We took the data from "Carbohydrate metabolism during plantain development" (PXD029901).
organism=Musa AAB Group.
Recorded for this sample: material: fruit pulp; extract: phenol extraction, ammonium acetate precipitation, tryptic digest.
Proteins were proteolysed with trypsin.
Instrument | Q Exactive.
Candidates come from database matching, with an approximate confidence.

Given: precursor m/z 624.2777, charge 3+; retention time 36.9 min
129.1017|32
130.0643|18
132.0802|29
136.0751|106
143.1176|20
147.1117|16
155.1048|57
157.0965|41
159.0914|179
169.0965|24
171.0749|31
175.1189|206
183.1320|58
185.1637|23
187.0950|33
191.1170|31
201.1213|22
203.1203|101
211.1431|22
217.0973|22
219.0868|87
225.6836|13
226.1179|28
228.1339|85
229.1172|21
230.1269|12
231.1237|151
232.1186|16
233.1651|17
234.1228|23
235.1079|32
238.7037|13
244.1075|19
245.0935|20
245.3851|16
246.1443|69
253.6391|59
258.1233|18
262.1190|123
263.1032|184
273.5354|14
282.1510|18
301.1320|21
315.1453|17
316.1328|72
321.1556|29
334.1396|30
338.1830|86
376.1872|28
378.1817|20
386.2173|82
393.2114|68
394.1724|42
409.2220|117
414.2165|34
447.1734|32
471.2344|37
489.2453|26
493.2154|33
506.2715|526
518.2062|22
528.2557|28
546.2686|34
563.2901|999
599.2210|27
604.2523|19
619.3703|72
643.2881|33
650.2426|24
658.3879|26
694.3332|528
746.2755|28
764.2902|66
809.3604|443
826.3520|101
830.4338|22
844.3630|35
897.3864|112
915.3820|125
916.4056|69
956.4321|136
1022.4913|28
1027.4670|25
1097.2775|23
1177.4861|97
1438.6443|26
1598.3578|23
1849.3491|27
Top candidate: VGAWGGN(+0.98)GGSAFDMGPAYR (0.98)
Mods: deamidation on N7; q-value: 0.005; Precursor neutral mass: 1869.811 Da; Order taken from the database: V1-G2, G8-S10
Interpreted peaks: 175.1189 -> y1+, 338.1830 -> y2+, 409.2220 -> y3+, 506.2715 -> y4+, 253.6391 -> y4++, 563.2901 -> y5+, 282.1510 -> y5++, 694.3332 -> y6+, 809.3604 -> y7+, 956.4321 -> y8+, 1027.4670 -> y9+, 157.0965 -> b2+, 228.1339 -> b3+, 414.2165 -> b4+, 471.2344 -> b5+, 528.2557 -> b6+, 643.2881 -> b7+, 844.3630 -> b10+, 915.3820 -> b11+, 1177.4861 -> b13+, 321.1556 -> y2-NH3+, 489.2453 -> y4-NH3+, 546.2686 -> y5-NH3+, 826.3520 -> b10-H2O+, 897.3864 -> b11-H2O+, 129.1017 -> a2+, 386.2173 -> a4+, 169.0965 -> PA internal, 226.1179 -> GPA internal, 230.1269 -> AW-CO internal, 235.1079 -> AY internal, 244.1075 -> WG internal, 258.1233 -> AW internal, 263.1032 -> FD internal, 315.1453 -> GAW internal, 334.1396 -> AFD internal, 136.0751 -> imm(Y), 159.0914 -> imm(W)